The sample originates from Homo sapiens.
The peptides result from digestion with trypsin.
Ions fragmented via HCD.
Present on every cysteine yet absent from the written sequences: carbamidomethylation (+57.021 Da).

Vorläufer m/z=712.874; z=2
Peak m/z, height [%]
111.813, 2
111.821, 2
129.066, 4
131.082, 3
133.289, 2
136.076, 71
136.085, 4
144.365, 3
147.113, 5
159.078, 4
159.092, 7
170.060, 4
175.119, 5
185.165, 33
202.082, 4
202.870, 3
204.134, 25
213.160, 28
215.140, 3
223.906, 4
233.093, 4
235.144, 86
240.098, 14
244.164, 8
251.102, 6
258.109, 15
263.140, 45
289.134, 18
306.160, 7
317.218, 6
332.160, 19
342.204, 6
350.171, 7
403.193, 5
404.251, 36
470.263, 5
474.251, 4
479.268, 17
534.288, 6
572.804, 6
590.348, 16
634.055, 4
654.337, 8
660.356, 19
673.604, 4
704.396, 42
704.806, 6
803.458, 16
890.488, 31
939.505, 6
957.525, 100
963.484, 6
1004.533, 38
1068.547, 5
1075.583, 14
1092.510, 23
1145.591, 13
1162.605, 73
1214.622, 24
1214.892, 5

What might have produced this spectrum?
VYSANSVNSVSLGK [99%]

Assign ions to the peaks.
131.08 [int. SA-CO], 136.08 [imm(Y)], 147.11 [y1], 159.08 [int. SA], 202.08 [int. NS], 204.13 [y2], 233.09 [int. YS-H2O], 235.14 [a2], 251.10 [int. YS], 263.14 [b2], 317.22 [y3], 332.16 [b3-H2O], 350.17 [b3], 403.19 [b4-H2O], 404.25 [y4], 572.80 [y12-H2O++], 590.35 [y6], 654.34 [y13-H2O++], 704.40 [y7], 803.46 [y8], 890.49 [y9], 1004.53 [y10], 1075.58 [y11], 1145.59 [y12-NH3], 1162.61 [y12]

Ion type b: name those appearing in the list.
b2 and b3.

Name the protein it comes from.
Cytosolic carboxypeptidase 1 (AGTPBP1, Q9UPW5), residues 185 to 198.

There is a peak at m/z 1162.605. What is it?
The signal at m/z 1162.605 corresponds to y12, namely the last 12 residues (SANSVNSVSLGK), charge 1+.